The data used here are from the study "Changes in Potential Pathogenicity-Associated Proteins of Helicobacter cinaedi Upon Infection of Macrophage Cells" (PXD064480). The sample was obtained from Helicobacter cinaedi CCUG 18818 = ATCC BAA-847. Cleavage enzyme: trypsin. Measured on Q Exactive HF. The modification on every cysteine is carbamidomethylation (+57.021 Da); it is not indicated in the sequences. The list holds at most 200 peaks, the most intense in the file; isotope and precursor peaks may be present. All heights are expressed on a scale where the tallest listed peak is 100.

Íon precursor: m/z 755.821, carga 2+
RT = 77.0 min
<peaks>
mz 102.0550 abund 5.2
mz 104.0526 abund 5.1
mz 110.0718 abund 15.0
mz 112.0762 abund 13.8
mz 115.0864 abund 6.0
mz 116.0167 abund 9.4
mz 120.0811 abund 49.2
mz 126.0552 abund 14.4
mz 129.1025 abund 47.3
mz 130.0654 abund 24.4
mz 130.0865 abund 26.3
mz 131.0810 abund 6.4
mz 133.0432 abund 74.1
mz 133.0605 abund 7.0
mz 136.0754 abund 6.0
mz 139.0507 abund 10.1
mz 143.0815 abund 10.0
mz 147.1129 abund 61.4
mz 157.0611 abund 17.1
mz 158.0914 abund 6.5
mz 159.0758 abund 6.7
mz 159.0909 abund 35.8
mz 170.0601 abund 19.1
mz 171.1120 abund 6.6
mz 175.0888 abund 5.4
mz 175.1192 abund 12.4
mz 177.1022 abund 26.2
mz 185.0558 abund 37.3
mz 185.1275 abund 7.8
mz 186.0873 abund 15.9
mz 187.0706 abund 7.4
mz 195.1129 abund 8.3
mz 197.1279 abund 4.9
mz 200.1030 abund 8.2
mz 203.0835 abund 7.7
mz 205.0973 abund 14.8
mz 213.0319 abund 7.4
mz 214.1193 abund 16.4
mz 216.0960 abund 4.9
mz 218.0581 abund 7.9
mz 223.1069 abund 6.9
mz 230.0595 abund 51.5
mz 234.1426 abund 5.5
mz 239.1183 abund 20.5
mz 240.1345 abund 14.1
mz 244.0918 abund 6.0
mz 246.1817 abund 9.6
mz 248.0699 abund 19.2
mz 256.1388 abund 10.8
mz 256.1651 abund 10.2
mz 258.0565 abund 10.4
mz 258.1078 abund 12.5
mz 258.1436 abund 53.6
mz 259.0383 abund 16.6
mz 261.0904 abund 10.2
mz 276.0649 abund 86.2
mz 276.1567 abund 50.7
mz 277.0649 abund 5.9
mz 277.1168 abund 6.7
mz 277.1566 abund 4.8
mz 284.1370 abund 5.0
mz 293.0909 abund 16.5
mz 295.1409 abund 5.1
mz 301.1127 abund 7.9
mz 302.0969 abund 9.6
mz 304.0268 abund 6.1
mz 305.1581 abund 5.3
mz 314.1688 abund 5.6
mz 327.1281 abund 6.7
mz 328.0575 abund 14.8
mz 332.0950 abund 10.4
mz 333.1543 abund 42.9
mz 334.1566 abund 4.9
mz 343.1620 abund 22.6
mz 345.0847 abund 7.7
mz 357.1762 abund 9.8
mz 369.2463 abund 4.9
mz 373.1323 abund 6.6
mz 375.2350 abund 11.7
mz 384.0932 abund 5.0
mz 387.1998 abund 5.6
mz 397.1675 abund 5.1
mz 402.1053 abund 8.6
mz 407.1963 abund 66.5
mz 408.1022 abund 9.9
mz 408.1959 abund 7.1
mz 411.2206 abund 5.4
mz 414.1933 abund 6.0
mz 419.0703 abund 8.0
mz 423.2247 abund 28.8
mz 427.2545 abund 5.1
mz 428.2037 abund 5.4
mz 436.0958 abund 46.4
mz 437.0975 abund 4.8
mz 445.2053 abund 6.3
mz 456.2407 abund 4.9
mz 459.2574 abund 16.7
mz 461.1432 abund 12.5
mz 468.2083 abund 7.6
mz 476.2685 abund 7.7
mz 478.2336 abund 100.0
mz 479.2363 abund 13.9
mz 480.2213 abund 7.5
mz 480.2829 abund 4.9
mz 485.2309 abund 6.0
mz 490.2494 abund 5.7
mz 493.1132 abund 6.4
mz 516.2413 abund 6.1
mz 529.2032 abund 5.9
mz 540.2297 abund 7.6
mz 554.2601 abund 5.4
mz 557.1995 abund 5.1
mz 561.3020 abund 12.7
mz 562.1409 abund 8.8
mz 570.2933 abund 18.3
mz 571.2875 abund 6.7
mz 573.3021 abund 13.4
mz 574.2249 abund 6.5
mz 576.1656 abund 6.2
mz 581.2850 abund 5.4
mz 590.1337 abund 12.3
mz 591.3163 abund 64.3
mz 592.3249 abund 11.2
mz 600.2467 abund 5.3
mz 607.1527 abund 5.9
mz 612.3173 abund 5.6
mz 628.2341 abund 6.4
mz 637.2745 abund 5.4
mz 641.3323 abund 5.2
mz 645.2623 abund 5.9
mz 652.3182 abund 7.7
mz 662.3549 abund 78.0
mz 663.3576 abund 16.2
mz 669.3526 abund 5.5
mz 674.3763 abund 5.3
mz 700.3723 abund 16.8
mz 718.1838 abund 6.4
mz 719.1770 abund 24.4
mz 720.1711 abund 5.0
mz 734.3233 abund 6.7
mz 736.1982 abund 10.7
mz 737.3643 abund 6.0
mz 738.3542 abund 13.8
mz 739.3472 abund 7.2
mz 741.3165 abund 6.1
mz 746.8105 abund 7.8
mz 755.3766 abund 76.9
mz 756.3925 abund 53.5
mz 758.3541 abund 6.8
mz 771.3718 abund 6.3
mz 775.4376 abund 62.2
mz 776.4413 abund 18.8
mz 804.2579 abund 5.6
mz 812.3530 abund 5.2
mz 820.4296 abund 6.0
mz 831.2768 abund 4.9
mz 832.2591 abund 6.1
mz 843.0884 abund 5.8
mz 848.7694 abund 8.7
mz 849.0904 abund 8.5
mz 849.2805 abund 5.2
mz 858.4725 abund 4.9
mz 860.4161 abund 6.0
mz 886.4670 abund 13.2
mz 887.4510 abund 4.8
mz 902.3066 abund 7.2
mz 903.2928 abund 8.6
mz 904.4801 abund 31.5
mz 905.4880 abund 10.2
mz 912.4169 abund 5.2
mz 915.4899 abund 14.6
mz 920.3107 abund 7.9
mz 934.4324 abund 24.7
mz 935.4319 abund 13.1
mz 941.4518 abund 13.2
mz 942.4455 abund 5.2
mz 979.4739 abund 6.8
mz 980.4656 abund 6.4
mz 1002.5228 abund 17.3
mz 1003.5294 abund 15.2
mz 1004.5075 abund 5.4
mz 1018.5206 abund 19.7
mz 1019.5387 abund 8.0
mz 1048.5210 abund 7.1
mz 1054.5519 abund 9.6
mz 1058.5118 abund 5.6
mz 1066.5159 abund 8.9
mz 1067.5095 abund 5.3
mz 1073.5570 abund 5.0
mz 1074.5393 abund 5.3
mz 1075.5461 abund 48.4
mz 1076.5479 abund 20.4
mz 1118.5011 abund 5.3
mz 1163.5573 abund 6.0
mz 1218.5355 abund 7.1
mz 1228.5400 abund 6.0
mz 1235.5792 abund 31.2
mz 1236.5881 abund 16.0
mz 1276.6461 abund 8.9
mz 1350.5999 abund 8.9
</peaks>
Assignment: CDCGNELALAMEK - 99%
Modifications: only the fixed ones
Matched intensity: 47%
Protein: GTP cyclohydrolase-2 (ribA, A0AAI8QH41)
Location: 67-79
Stretches of unproven order: none
Peak annotations: 147.11: y1+ +K | 276.16: y2+ +E | 407.20: y3+ +M | 478.23: y4+ +A | 591.32: y5+ +L | 662.35: y6+ +A | 775.44: y7+ +L | 904.48: y8+ +E | 1018.52: y9+ +N | 1075.55: y10+ +G | 1235.58: y11+ +C | 1350.60: y12+ +D | 276.06: b2+ +CD | 436.10: b3+ +C | 493.11: b4+ +G | 736.20: b6+ +NE | 129.10: y1-H2O+ | 130.09: y1-NH3+ | 258.14: y2-H2O+ | 573.30: y5-H2O+ | 886.47: y8-H2O+ | 887.45: y8-NH3+ | 1058.51: y10-NH3+ | 258.06: b2-H2O+ | 590.13: b5-NH3+ | 719.18: b6-NH3+ | 831.28: b7-H2O+ | 832.26: b7-NH3+ | 902.31: b8-H2O+ | 903.29: b8-NH3+ | 133.04: a1+ | 248.07: a2+ | 408.10: a3+ | 746.81: p-H2O++ | 175.09: internal AM-CO | 185.13: internal LA | 203.08: internal AM | 216.10: internal NE-CO | 218.06: internal CG | 244.09: internal NE | 256.17: internal ALA | 261.09: internal ME | 301.11: internal GNE | 314.17: internal ELA | 357.18: internal NEL | 427.25: internal ELAL | 461.14: internal CGNE | 102.06: imm(E) | 104.05: imm(M) | 408.20: y3+ 13C | 437.10: b3+ 13C | 479.24: y4+ 13C | 592.32: y5+ 13C | 663.36: y6+ 13C | 776.44: y7+ 13C | 905.49: y8+ 13C | 1076.55: y10+ 13C | 1236.59: y11+ 13C
Likely interfering peptide: AADDASGM(+15.99)TIADSLR, charge 2, m/z 755.35; its peaks: 143.08: b2+ | 175.12: y1+ | 258.11: b3+ | 373.13: b4+ | 375.24: y3+ | 561.30: y5+ | 1066.52: y10+